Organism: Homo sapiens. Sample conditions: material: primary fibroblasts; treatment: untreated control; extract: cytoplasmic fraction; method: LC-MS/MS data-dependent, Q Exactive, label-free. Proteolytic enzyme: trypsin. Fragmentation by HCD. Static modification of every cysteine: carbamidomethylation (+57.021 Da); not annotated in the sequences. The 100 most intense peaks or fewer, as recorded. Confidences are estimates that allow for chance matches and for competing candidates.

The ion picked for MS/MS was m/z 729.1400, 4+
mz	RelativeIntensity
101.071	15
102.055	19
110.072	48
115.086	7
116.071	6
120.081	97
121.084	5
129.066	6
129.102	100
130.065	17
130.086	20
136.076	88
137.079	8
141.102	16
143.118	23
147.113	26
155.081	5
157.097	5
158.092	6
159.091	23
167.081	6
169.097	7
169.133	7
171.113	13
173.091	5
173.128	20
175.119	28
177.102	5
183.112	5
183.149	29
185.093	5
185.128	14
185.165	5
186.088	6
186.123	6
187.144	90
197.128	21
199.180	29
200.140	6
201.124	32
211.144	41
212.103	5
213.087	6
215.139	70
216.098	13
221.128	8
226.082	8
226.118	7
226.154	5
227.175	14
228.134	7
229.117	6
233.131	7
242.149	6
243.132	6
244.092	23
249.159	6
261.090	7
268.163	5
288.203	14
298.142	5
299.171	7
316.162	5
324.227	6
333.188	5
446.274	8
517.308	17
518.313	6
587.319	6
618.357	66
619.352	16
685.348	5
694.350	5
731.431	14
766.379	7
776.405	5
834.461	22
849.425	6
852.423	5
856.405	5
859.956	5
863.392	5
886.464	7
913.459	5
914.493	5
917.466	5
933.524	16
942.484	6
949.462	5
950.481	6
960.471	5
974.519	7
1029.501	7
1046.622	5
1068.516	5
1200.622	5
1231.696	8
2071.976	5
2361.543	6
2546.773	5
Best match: TIIPLISQCTPKVDFPQ[Deamidated]DQLTALTGR
Probability: 0.75
Other possibilities: TIIPLISQ[Deamidated]CTPKVDFPQDQLTALTGR - 0.05; TIIPLISQCTPKVDFPQDQ[Deamidated]LTALTGR - 0.05
Protein match: Malate dehydrogenase, mitochondrial (MDH2, P40926) | Location: 204-229 | Organism: Homo sapiens
Matched peaks (top candidate):
  101.071 imm Q
  120.081 imm F
  121.084 imm F isotope
  158.092 y1-17
  175.119 y1
  187.144 a2
  197.128 b2-18
  215.139 b2
  316.162 y3-17
  324.227 IIP internal
  333.188 y3
  446.274 y4
  517.308 y5
  518.313 y5 isotope
  587.319 PKVDF internal
  618.357 y6
  974.519 y9
  1200.622 y11